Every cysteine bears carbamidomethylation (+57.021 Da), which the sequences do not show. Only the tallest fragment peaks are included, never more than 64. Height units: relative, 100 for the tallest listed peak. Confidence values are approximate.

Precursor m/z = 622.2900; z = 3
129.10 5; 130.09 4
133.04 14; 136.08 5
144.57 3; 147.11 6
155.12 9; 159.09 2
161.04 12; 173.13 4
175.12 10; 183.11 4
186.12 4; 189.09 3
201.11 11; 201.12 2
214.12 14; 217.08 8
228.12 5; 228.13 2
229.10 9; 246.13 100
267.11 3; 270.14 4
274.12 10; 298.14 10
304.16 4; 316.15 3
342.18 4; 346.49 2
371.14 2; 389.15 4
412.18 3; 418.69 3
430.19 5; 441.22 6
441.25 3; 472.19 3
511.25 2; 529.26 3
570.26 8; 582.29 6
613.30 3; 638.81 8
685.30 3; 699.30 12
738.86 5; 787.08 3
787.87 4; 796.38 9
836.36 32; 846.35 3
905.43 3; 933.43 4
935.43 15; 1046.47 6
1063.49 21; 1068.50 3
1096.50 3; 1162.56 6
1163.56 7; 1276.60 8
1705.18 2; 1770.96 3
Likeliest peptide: CIDTVNVQVHEEHER
How sure: almost certain
Close rivals: none
Molecular formula: C76H121N25O28S
Matched intensity: 76%
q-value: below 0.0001
Protein: IQ motif containing GTPase activating protein 2 (iqgap2, A0A8C4IQQ0)
Protein's organism: Dicentrarchus labrax
Precursor neutral mass: 1863.848 Da
Residues the ladder does not order: C1-I2, T4-V5
Assigned peaks: 175.12 [y1], 304.16 [y2], 441.22 [y3], 570.26 [y4], 699.30 [y5], 836.36 [y6], 418.69 [y6++], 935.43 [y7], 1063.49 [y8], 1162.56 [y9], 1276.60 [y10], 638.81 [y10++], 738.86 [y12++], 796.38 [y13++], 274.12 [b2], 389.15 [b3], 1046.47 [y8-NH3], 787.87 [y13-NH3++], 371.14 [b3-H2O], 472.19 [b4-H2O], 685.30 [b6-H2O], 133.04 [a1], 246.13 [a2], 173.13 [internal TV-CO], 183.11 [internal TV-H2O], 186.12 [internal VN-CO], 189.09 [internal DT-CO], 201.12 [internal TV], 214.12 [internal VN], 217.08 [internal DT], 228.13 [internal VQ], 267.11 [internal HE], 298.14 [internal DTV-H2O], 316.15 [internal DTV], 342.18 [internal NVQ], 430.19 [internal DTVN], 441.25 [internal VNVQ], 1163.56 [y9 M+1]

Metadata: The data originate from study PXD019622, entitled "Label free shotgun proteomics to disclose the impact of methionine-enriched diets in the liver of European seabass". Source species: Dicentrarchus labrax. Conditions of this sample: material: liver; time: 85 days of feeding. Digestion: trypsin. Instrument: Q Exactive.